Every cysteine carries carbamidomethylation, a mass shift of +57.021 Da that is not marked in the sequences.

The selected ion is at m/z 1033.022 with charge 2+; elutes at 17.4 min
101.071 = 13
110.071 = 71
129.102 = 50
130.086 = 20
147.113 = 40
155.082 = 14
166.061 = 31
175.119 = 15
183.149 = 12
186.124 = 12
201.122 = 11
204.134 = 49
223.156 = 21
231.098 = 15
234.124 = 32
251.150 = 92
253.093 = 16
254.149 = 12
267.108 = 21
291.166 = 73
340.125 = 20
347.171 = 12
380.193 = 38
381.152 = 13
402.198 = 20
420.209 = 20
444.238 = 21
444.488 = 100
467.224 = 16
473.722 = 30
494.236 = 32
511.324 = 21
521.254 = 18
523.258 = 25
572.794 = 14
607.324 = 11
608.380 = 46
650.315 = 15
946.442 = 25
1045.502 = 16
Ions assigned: y1 at 147.113; y2 at 204.134; y3 at 291.166; y4 at 420.209; y5 at 521.254; b2 at 251.150; b3 at 380.193; b4 at 494.236; b5 at 607.324; b8 at 946.442; b9 at 1045.502; b9++ at 523.258; b10++ at 572.794; y1-H2O at 129.102; y1-NH3 at 130.086; y2-H2O at 186.124; y4-H2O at 402.198; b12-NH3++ at 650.315; a2 at 223.156; int. LS at 201.122; int. ET at 231.098; int. HD at 253.093; int. HE at 267.108; int. SHD at 340.125; int. HEN at 381.152; imm(H) at 110.071
ID: LHENLSHDVVATVETESGK
Confidence: 0.99
Formula: C87H141N25O33
Calculated mass: 2064.0124 Da
Explained intensity: 67%
Protein match: Voltage-dependent anion channel protein 2 (CLF_102045, H2KPI5)
Protein positions: 88-106
Species: Clonorchis sinensis

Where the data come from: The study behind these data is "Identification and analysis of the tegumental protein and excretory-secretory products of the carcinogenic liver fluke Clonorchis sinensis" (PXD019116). Species in the dataset: Rattus norvegicus and Clonorchis sinensis. Proteome characterisation of adult Clonorchis sinensis liver flukes, a carcinogenic parasite, to find excretory-secretory products, tegument proteins and outer surface proteins. Three fractions were each analysed once: 6-h culture supernatant, sequentially extracted tegument, and surface-biotinylated proteins purified by streptavidin. Digested with trypsin. Acquisition instrument: LTQ Orbitrap Elite.